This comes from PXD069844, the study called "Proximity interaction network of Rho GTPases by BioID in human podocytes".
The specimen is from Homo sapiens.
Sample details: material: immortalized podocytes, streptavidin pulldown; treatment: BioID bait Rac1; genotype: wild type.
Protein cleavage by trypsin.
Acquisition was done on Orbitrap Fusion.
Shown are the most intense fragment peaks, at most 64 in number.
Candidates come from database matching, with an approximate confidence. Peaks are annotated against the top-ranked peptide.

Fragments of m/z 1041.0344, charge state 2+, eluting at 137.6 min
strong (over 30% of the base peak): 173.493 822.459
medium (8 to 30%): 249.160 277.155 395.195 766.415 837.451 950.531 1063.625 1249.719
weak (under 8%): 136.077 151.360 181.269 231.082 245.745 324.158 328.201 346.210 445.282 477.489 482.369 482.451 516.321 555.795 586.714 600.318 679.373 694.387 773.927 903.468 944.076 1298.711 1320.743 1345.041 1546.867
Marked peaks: {"136.077": "immonium Y", "249.160": "a2", "277.155": "b2", "324.158": "int. PPE", "328.201": "y3-H2O", "346.210": "y3", "395.195": "int. PPEA", "445.282": "y4", "516.321": "y5", "679.373": "y6", "766.415": "y7", "773.927": "y15^2", "822.459": "y16^2", "837.451": "y8", "950.531": "y9", "1063.625": "y10", "1249.719": "y12", "1320.743": "y13", "1546.867": "y15"}
Best candidate: IYC[Carboxymethyl]PPEASVLLASYAVQAK
Match probability: 0.99
Lower-ranked matches: none
Precursor mass error: -0.4 ppm
Share of listed intensity explained: 68%
Cleavages seen: 13 of 18
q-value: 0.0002
Organism: Homo sapiens